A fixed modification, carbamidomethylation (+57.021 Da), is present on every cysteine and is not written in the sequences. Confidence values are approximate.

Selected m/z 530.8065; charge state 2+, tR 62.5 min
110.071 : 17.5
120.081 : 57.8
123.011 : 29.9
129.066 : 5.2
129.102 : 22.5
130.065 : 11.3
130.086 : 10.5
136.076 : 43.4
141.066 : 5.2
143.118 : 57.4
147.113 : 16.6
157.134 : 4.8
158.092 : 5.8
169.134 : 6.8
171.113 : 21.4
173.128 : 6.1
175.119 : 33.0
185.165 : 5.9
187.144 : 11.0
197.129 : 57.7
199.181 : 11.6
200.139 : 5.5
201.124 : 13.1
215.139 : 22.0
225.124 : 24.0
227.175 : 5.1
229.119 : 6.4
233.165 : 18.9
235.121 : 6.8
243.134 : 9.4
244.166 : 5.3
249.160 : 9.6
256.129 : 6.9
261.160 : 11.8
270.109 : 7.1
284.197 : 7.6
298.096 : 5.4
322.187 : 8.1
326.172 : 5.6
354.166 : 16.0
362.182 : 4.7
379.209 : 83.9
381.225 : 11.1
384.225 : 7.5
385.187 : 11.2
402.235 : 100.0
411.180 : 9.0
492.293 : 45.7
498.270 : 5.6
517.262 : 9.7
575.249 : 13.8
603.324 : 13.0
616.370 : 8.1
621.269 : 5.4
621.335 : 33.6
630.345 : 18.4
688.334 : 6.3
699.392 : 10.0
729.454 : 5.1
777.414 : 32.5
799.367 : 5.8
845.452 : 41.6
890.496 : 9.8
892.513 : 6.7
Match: GIIFIDPGTK 99%
Mods: none; Backbone bonds with an ion: 6 of 9; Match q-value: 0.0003; Measured neutral mass: 1059.598 Da
Annotation: 147.113 [y1], 402.235 [y4], 517.262 [y5], 630.345 [y6], 777.414 [y7], 890.496 [y8], 171.113 [b2], 284.197 [b3], 129.102 [y1-H2O], 130.086 [y1-NH3], 384.225 [y4-H2O], 143.118 [a2], 256.129 [internal PGT], 270.109 [internal DPG], 326.172 [internal IDP], 120.081 [Imm-F]

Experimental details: Cleaved with trypsin. Instrument used: Orbitrap Exploris 480. Fragmentation used: HCD.